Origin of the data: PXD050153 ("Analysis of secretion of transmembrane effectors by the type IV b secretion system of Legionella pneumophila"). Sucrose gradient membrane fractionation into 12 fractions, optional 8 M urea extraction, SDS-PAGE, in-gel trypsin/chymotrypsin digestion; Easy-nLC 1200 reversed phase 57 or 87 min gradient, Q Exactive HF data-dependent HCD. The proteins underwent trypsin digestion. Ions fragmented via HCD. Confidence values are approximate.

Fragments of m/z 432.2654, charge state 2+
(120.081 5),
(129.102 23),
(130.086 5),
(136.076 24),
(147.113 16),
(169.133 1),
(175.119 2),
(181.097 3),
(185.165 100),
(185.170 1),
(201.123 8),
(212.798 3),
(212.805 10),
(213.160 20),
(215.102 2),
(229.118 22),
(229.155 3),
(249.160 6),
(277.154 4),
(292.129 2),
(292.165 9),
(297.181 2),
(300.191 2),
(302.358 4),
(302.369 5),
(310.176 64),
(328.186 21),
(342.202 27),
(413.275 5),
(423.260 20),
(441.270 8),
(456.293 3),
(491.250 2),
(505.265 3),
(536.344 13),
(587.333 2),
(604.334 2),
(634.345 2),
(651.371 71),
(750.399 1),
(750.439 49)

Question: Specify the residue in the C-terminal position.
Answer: K, lysine.

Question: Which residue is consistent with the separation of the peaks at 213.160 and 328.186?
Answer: The spacing of 115.026 matches aspartate (D), whose residue mass is 115.027.

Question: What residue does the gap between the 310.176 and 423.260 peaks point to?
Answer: The observed gap, 113.084, agrees with the residue mass of leucine or isoleucine (L/I), 113.084.

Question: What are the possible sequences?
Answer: IVDIIYK
Reliability: 99%

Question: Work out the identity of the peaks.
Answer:
185.165 → a(2)
651.371 → y(5)
310.176 → y(2)
750.439 → y(6)
342.202 → int DII
136.076 → immonium Y
129.102 → y(1)-18
229.118 → int DI
328.186 → b(3)
213.160 → b(2)
423.260 → y(3)
147.113 → y(1)
536.344 → y(4)
292.165 → y(2)-18
441.270 → b(4)
201.123 → int DI-28
249.160 → int IY-28
130.086 → y(1)-17
413.275 → a(4)
277.154 → int IY
505.265 → int DIIY
634.345 → y(5)-17
215.102 → int VD
300.191 → a(3)